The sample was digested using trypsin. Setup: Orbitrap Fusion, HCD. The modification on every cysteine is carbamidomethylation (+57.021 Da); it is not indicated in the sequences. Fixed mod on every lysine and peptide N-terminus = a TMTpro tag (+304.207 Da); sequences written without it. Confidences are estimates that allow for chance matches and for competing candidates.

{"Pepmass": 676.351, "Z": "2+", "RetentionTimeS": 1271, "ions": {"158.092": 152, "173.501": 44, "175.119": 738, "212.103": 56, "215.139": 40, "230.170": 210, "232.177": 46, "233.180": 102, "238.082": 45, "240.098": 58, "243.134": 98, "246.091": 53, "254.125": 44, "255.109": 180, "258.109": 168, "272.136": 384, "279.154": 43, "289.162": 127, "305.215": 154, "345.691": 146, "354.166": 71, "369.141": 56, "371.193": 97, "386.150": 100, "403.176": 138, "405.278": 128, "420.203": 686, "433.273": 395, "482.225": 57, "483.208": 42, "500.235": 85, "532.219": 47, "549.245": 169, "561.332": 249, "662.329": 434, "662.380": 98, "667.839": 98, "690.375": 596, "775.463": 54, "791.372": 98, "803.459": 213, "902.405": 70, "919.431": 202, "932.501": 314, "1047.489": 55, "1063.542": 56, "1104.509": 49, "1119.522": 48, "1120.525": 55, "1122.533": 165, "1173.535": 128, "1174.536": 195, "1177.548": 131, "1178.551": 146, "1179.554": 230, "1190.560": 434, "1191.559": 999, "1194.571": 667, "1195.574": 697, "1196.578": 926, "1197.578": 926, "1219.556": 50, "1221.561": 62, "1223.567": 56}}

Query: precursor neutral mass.
The calculation (m/z − 1.00728) × 2 returns 1350.687 Da.

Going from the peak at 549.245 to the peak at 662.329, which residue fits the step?
A gap of 113.084 fits leucine or isoleucine (L/I), residue mass 113.084.

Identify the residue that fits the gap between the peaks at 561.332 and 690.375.
Observed 129.043, residue mass 129.043, matched to glutamate (E).

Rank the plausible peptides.
QQEIEMNR, probability 99%

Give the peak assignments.
175.119 y1; 289.162 y2; 420.203 y3; 549.245 y4; 662.329 y5; 791.372 y6; 919.431 y7; 433.273 b1; 561.332 b2; 690.375 b3; 803.459 b4; 932.501 b5; 1063.542 b6; 158.092 y1-17; 272.136 y2-17; 403.176 y3-17; 532.219 y4-17; 902.405 y7-17; 405.278 a1; 662.380 a3; 775.463 a4; 667.839 prec-17(2+); 215.139 int EI-28; 240.098 int QE-18; 243.134 int EI; 246.091 int MN; 258.109 int QE; 371.193 int QEI; 500.235 int QEIE; 305.215 whole tag

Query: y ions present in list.
y1, y2, y3, y4, y5, y6 and y7.

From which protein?
Unconventional myosin-VI (Myo6, A0A8I6ACM8), residues 1168 to 1175 (not unique: other genes encoding it, 1).

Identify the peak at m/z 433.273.
m/z 433.273: b1, the first residue (Q), charge 1+.